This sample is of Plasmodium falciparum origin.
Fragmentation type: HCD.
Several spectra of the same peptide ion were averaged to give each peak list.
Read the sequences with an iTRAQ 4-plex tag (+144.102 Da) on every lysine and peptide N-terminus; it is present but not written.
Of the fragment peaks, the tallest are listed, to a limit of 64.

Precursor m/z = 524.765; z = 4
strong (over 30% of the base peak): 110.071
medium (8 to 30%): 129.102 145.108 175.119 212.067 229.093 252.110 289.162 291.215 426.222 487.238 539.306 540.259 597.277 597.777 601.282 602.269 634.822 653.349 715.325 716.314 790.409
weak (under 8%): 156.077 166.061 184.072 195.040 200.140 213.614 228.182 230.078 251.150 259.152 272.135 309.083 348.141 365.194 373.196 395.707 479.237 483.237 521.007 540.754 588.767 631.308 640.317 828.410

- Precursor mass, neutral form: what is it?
  The value is 2095.031 Da, the product of (m/z − 1.00728) and 4.

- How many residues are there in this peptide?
  It has 16 residues.

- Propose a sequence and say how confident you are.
  NNNNNIHNNIHNIHNR 99%

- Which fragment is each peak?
    110.071 H immonium
  145.108 tag ion
  175.119 y1
  213.614 y3^2
  229.093 int NN
  251.150 int IH
  252.110 int HN
  259.152 b1
  272.135 y2-NH3
  289.162 y2
  365.194 int NIH
  373.196 b2
  395.707 y6^2
  426.222 y3
  479.237 int NNIH
  483.237 b7^2
  487.238 b3
  539.306 y4
  540.259 b8^2
  540.754 b8^2 isotope
  588.767 b9-NH3^2
  597.277 b9^2
  597.777 b9^2 isotope
  601.282 b4
  634.822 y10^2
  653.349 y5
  715.325 b5
  790.409 y6
  828.410 b6

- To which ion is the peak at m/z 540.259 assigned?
  m/z: 540.259 | Ion: b8^2 | Description: the first 8 residues (NNNNNIHN), charge 2+

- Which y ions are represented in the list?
  y1, y2, y3, y4, y5, y6 and y10.

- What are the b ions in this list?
  b1, b2, b3, b4, b5, b6, b7, b8 and b9.